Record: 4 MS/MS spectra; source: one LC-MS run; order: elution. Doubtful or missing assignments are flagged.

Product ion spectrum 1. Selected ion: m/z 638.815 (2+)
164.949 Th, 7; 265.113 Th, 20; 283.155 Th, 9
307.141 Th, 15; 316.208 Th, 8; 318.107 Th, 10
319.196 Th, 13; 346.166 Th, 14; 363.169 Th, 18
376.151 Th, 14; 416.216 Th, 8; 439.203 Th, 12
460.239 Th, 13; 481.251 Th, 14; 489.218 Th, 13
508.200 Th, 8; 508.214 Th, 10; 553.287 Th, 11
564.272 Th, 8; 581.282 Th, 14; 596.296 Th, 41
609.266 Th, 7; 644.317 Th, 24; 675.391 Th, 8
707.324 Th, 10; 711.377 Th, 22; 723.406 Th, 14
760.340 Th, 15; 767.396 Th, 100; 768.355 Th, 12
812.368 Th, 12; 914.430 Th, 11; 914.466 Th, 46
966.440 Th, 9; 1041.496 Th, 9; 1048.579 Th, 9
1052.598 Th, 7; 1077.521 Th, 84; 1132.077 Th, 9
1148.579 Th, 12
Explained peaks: none
Matches: unknown
Measured neutral mass: 1275.615 Da

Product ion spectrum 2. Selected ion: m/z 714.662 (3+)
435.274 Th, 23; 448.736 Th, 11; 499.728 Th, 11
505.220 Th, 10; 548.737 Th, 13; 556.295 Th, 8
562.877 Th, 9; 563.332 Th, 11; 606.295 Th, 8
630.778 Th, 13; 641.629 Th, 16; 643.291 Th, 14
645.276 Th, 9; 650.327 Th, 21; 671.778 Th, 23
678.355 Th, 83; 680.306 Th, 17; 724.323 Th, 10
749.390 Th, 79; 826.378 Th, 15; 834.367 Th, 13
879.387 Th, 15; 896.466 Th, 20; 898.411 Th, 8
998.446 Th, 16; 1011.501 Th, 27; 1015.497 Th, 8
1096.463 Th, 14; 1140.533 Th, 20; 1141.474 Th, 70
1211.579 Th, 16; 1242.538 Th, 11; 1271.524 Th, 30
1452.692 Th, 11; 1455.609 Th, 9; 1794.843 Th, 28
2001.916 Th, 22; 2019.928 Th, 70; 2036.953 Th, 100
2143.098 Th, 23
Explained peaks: none
Matches: none found
Measured neutral mass: 2140.964 Da

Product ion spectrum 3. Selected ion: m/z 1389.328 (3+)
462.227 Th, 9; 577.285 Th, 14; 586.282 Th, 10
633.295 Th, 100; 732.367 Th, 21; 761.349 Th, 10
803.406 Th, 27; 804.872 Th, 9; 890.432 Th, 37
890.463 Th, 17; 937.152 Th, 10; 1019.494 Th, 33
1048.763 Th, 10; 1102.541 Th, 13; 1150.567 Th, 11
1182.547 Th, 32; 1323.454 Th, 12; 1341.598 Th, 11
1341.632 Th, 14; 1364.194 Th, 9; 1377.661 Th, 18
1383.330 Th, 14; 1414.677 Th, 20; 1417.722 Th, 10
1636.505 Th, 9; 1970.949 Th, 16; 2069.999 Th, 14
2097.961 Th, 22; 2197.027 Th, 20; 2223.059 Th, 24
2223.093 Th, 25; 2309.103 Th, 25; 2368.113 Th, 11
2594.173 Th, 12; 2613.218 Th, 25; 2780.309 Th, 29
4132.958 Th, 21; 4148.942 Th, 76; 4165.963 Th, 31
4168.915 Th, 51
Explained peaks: none
Matches: no reliable match
Measured neutral mass: 4164.962 Da

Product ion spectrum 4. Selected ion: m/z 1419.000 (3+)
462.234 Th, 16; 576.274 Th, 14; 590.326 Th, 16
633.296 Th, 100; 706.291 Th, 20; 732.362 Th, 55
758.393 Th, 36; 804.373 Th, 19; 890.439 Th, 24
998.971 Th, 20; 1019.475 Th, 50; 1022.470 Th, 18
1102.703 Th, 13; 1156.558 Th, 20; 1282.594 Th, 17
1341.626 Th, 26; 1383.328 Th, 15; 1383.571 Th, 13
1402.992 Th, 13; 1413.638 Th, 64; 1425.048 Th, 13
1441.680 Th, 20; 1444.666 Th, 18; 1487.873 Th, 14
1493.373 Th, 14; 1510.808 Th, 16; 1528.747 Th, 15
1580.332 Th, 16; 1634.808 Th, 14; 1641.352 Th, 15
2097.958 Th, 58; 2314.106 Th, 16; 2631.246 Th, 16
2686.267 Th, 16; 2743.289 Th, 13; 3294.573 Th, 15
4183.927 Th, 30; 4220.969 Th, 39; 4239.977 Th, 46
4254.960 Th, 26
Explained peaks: none
Matches: unknown
Measured neutral mass: 4253.978 Da

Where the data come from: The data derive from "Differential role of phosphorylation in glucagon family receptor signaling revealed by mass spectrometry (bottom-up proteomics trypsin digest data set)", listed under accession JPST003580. The sample derives from Homo sapiens. Recorded for this sample: strain: FreeStyle 293-F; material: cells; treatment: vehicle (DMSO); time: 10 min. Digest: trypsin.